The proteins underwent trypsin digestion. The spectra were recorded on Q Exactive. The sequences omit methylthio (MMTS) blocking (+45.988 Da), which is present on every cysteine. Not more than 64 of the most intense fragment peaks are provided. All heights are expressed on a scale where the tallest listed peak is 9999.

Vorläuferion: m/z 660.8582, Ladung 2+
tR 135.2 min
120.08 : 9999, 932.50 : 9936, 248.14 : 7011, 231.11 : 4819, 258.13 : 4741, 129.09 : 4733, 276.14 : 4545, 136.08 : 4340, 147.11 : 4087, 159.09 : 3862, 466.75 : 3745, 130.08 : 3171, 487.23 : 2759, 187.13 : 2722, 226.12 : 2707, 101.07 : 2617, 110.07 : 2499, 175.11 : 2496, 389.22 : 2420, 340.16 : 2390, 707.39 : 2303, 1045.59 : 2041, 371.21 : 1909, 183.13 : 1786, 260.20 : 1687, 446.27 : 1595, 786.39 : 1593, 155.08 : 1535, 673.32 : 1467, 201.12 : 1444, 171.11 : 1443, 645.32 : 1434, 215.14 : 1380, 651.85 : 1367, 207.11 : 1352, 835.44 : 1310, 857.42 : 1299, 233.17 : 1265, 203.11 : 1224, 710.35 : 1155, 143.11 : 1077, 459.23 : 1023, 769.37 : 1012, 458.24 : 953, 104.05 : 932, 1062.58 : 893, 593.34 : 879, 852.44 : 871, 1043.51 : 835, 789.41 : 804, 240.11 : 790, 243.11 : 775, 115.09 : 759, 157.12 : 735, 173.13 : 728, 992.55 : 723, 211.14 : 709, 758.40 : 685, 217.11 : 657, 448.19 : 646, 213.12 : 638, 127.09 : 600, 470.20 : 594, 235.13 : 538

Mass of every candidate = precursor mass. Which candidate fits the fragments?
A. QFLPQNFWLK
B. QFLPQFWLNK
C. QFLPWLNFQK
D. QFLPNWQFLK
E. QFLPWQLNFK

The answer is A.

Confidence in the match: almost certain
Peak labels: [(120.08, "imm F"), (147.11, "y1"), (159.09, "imm W"), (211.14, "internal LP"), (248.14, "a2"), (258.13, "b2-H2O"), (260.20, "y2"), (276.14, "b2"), (340.16, "internal PQN"), (371.21, "b3-H2O"), (389.22, "b3"), (446.27, "y3"), (448.19, "internal NFW"), (458.24, "y7-NH3++"), (466.75, "y7++"), (487.23, "internal PQNF"), (593.34, "y4"), (651.85, "precursor-H2O++"), (707.39, "y5"), (710.35, "b6-H2O"), (786.39, "internal PQNFWL"), (835.44, "y6"), (857.42, "b7-H2O"), (932.50, "y7"), (1043.51, "b8-H2O"), (1045.59, "y8")]